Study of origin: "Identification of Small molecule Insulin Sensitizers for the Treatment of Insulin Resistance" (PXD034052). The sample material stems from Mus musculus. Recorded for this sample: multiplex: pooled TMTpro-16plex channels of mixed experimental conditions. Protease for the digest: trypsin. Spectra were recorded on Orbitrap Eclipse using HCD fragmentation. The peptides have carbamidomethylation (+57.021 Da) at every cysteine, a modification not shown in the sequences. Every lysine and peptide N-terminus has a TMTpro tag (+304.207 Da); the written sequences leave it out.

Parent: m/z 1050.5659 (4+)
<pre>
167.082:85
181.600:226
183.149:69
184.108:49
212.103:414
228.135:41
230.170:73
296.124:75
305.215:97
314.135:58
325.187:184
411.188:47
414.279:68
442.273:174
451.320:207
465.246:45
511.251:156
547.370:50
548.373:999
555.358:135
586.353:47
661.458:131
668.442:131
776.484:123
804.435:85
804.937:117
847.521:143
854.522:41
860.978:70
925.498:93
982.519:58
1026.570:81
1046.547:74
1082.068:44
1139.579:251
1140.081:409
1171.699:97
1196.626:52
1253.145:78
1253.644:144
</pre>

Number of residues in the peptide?
32 amino acid residues.

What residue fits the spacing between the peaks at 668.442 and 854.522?
The step is 186.080; tryptophan (W) has residue mass 186.079 and matches it.

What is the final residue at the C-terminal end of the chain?
Residue: lysine (K).

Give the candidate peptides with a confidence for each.
  HLLWGDRPEAQLENQADINPSEPLPNIADLPK (near certain)

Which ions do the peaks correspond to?
184.11: NP-CO internal | 212.10: NP internal | 228.14: IN internal | 296.12: PSE-H2O internal | 305.22: tag ion | 314.14: PSE internal | 325.19: INP internal | 411.19: PSEP internal | 414.28: a1 | 442.27: b1 | 451.32: y1 | 511.25: PNIAD internal | 548.37: y2 | 555.36: b2 | 586.35: y8++ | 661.46: y3 | 668.44: b3 | 776.48: y4 | 804.44: b11++ | 804.94: b11++ isotope | 847.52: y5 | 854.52: b4 | 860.98: b12++ | 925.50: b13++ | 982.52: b14++ | 1026.57: b6 | 1046.55: b15++ | 1082.07: b16++ | 1139.58: b17++ | 1140.08: b17++ isotope | 1171.70: y8 | 1253.15: b19++ | 1253.64: b19++ isotope